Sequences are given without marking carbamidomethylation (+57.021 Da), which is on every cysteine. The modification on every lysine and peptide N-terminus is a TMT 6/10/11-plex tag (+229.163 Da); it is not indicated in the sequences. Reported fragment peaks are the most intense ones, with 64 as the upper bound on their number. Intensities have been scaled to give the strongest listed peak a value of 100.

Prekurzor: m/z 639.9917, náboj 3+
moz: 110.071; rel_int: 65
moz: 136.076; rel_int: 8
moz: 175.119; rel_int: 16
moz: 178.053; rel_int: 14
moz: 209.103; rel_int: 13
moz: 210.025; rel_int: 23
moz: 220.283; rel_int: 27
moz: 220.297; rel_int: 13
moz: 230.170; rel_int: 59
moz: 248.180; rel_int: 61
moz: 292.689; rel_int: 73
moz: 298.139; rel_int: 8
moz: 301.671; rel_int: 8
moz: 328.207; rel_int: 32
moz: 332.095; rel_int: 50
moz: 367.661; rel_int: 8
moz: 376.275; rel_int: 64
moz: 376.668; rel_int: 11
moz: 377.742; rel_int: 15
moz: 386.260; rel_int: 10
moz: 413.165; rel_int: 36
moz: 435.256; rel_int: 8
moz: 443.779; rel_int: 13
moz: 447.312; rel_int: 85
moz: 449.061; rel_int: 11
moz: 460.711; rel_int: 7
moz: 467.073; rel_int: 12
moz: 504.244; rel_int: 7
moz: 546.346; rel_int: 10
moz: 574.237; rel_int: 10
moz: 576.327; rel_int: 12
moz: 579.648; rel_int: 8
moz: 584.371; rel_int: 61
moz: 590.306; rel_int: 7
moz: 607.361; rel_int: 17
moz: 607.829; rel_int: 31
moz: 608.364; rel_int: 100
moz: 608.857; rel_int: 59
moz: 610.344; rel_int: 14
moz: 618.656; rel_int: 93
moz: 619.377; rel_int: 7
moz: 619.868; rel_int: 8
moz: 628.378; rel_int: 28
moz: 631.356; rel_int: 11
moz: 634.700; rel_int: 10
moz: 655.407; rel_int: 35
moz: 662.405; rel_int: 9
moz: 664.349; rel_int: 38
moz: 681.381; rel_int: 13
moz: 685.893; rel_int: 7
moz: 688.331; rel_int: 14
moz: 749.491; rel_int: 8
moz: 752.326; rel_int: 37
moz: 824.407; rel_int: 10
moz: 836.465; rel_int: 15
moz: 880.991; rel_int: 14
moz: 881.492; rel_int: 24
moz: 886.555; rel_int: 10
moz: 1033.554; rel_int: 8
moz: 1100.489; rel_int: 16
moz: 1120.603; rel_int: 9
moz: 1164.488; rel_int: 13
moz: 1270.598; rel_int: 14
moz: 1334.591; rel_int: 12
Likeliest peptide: M(+15.99)CNTPAEDVAHAK
ID confidence: 0.99
Calculated mass: 1916.9490 Da | Mass error: +2.2 ppm | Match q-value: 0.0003 | From protein: D-alanyl-D-alanine carboxypeptidase/D-alanyl-D-alanine-endopeptidase (dacB, A0ABX6NGR9) | Protein positions: 457-469 | Order not fixed by the main ion series: M1-T4, P5-E7
Identified fragments: imm. H (110.071) | intact tag (230.170) | y3++ (292.689) | int PAE (298.139) | y4++ (328.207) | y1 (376.275) | y5++ (377.742) | int PAED (413.165) | y6++ (435.256) | y2 (447.312) | y3 (584.371) | parent-CH4SO+++ (618.656) | y4 (655.407) | b4-CH4SO (688.331) | b4 (752.326) | b8-CH4SO (1100.489) | b8 (1164.488) | b10-CH4SO (1270.598) | b10 (1334.591)

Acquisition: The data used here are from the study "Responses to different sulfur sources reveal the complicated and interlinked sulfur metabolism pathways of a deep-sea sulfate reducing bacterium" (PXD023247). Sample organism: Oceanidesulfovibrio marinus. A sulfate-reducing bacterium isolated from deep-sea cold seep sediment was grown in sulfate-reducing medium with different added sulfur sources (sulfate, thiosulfate, sulfite, sulfide) or incubated in situ at a cold seep versus the laboratory, and its proteome was compared by TMT-labelled quantitative proteomics. The runs are high-pH reverse-phase fractions of a pooled TMT-labelled peptide mixture. Sample details: run type: fraction series; strain: CS1; material: cells. Protein cleavage by trypsin. Acquisition: HCD on Q Exactive Plus.